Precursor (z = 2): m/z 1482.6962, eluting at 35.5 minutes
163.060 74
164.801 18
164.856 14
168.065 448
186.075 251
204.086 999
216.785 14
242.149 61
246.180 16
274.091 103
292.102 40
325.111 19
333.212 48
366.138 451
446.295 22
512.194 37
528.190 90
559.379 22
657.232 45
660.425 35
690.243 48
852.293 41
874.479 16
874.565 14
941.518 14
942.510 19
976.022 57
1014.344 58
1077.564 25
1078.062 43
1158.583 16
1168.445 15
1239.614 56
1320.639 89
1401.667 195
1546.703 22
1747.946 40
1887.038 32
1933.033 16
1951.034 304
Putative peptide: LQLSNGNM[+15.9949]TLTLLSVK carrying about 1216 Da of N-glycan of unsettled composition
Estimated confidence: fairly high
Observed mass: 2963.378 Da
Matched peaks:
168.065,HexNAc-2H2O oxonium
186.075,HexNAc-H2O oxonium
204.086,HexNAc oxonium
242.149,b2
246.180,y2
333.212,y3
366.138,HexHexNAc oxonium
446.295,y4
528.190,Hex2HexNAc oxonium
559.379,y5
660.425,y6
874.479,Y0++
874.565,y8
976.022,Y1++
1077.564,Y2++
1078.062,Y2++ 13C
1158.583,Y3++
1239.614,Y4++
1320.639,Y5++
1747.946,Y0
1951.034,Y1

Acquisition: Cleavage enzyme: trypsin. The fragmentation method was HCD.